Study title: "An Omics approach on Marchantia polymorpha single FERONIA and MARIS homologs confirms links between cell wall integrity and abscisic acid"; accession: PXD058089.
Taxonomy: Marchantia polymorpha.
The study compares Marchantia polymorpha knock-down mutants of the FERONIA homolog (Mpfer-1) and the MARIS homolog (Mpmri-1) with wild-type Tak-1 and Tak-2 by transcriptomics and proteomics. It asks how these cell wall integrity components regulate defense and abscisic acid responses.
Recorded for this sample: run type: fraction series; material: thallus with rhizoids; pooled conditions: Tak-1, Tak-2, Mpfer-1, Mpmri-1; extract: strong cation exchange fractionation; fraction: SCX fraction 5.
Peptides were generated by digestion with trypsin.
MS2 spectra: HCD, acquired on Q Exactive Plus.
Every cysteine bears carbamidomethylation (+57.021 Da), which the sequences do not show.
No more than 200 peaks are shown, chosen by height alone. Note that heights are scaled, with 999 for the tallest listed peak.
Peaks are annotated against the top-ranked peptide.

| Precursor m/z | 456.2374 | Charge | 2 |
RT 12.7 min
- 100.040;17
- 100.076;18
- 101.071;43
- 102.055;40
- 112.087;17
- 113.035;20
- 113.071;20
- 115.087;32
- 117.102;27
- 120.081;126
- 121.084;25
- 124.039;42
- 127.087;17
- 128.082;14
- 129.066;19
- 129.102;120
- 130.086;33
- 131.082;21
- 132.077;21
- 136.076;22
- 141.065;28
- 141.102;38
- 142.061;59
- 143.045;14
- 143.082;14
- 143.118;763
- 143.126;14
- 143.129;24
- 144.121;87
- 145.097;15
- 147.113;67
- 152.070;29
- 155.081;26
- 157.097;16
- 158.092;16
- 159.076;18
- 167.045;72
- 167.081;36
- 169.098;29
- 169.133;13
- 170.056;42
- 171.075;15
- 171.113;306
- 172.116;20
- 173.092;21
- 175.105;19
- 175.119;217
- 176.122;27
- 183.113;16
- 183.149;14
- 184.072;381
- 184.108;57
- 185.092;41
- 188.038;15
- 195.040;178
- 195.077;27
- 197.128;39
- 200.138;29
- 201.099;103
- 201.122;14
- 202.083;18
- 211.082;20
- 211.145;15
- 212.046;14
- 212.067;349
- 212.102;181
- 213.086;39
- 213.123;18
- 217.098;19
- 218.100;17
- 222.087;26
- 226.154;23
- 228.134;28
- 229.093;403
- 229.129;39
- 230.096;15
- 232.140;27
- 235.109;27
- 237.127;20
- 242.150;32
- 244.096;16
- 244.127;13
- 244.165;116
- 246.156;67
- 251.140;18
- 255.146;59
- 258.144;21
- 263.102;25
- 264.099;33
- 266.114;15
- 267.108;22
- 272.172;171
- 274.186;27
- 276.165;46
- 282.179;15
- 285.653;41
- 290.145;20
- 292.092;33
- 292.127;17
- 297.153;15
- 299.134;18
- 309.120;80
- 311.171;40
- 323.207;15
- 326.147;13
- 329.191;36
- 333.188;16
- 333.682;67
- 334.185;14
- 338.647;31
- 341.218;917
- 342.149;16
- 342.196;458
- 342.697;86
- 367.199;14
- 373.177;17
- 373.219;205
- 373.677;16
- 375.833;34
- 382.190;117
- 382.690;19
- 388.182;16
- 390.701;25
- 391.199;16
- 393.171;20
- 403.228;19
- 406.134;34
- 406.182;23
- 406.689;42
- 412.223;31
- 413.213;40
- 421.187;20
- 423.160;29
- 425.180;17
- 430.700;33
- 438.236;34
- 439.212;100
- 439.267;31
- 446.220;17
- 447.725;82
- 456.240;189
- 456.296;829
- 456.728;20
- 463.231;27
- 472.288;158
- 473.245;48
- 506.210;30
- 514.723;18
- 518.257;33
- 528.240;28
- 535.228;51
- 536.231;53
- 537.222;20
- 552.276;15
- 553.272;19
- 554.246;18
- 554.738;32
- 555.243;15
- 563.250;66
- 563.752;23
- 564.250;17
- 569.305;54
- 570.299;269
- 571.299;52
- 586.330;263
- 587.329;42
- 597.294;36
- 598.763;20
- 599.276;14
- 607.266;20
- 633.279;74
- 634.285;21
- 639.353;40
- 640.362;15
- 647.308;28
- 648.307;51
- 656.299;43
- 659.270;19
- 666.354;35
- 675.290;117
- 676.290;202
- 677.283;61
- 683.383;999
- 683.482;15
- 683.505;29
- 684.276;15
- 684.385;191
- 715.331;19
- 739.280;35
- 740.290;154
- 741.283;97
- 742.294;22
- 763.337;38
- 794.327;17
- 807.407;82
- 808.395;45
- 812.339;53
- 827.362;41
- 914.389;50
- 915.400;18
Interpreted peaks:
* 112.09 = imm. R-NH3
* 158.09 = y1-NH3
* 175.12 = y1
* 176.12 = y1 isotope
* 201.10 = a2
* 211.08 = b2-H2O
* 212.07 = b2-NH3
* 228.13 = y4-NH3^2+
* 229.09 = b2
* 230.10 = b2 isotope
* 255.15 = y2-NH3
* 272.17 = y2
* 309.12 = b3-NH3
* 311.17 = internal PNV
* 326.15 = b3
* 333.19 = y6-H2O^2+
* 333.68 = y6-NH3^2+
* 334.19 = y6-NH3^2+ isotope
* 342.20 = y6^2+
* 342.70 = y6^2+ isotope
* 373.22 = y3
* 390.70 = y7-NH3^2+
* 391.20 = y7-NH3^2+ isotope
* 423.16 = b4-NH3
* 447.73 = prec-NH3^2+
* 456.24 = prec^2+
* 472.29 = y4
* 569.31 = y5-NH3
* 586.33 = y5
* 587.33 = y5 isotope
* 666.35 = y6-NH3
* 683.38 = y6
Best candidate: NNPNVTPR
ID confidence: 0.99
Modified residues: none; Elemental formula: C37H62N14O13; Calculated mass: 910.4621 Da; Cleavages seen: 6 of 7; Protein: RanBP2-type domain-containing protein (Mp_1g17820, A0AAF6ARC2); Position in protein: 300-307; Measured neutral mass: 910.460 Da